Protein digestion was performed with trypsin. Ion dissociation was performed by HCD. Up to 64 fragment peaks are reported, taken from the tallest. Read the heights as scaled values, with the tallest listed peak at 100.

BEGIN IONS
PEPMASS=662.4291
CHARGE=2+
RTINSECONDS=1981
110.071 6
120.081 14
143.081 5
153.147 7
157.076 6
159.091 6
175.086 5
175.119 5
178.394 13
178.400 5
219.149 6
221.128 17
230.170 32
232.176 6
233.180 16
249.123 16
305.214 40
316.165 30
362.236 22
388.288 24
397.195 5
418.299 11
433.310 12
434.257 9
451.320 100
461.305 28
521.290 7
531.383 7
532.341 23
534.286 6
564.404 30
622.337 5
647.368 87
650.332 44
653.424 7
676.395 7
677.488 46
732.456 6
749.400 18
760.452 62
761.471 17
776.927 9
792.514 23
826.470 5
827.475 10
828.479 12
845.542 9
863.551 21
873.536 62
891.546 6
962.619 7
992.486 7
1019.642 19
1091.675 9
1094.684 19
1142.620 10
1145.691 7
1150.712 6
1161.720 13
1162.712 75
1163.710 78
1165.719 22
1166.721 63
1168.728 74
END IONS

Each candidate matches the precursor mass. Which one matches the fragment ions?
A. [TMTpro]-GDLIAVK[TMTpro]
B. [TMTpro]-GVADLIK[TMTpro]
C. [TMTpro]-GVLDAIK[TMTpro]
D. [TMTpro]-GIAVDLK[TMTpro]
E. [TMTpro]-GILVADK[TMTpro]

B fits best. Tally of matched b and y ions: 4 for A, 12 for B, 8 for C, 6 for D and 4 for E.

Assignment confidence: 0.99
Assigned peaks: 451.320 = y1+ +K[TMTpro] | 564.404 = y2+ +I | 677.488 = y3+ +L | 792.514 = y4+ +D | 863.551 = y5+ +A | 962.619 = y6+ +V | 362.236 = b1+ +[TMTpro]-G | 461.305 = b2+ +V | 532.341 = b3+ +A | 647.368 = b4+ +D | 760.452 = b5+ +L | 873.536 = b6+ +I | 845.542 = y5-H2O+ | 433.310 = a2+ | 732.456 = a5+ | 653.424 = parent-H2O++ | 305.214 = intact tag